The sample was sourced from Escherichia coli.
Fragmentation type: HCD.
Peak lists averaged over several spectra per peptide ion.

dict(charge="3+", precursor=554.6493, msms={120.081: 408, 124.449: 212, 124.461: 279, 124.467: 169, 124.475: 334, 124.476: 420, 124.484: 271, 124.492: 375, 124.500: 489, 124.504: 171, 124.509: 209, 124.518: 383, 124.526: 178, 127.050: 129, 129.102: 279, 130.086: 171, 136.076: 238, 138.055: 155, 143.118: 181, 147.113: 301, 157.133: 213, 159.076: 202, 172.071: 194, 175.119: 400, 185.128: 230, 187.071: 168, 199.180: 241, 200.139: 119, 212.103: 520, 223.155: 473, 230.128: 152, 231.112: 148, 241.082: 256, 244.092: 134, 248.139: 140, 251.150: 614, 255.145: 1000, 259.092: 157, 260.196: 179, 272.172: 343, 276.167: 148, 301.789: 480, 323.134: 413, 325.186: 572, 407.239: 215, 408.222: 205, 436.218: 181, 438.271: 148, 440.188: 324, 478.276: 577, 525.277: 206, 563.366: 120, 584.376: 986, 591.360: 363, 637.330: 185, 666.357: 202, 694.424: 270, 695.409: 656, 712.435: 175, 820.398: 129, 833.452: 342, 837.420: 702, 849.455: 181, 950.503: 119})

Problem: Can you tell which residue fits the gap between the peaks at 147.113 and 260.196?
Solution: Taking the difference yields 113.083, in agreement with leucine or isoleucine (L/I), residue mass 113.084.

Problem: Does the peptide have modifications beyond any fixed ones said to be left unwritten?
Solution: No modifications to list.

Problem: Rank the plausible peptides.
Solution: SNTHLINGIQPNLLK [99%]

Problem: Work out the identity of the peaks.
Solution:
m/z 129.102: y(1)-H2O+
m/z 130.086: y(1)-NH3+
m/z 147.113: y(1)+
m/z 260.196: y(2)+
m/z 325.186: internal PNL
m/z 438.271: internal PNLL
m/z 440.188: b(4)+
m/z 478.276: internal HLIN
m/z 584.376: y(5)+
m/z 666.357: b(6)+
m/z 695.409: y(6)-NH3+
m/z 712.435: y(6)+
m/z 820.398: b(8)-NH3+
m/z 837.420: b(8)+
m/z 950.503: b(9)+

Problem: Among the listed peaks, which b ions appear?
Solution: b4, b6, b8 and b9.

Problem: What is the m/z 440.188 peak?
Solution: The annotation at m/z 440.188 is b(4)+, which stands for the first 4 residues (SNTH), charge 1+.

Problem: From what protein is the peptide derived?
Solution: NADH-quinone oxidoreductase subunit F (nuoF, P31979), residues 428 to 442.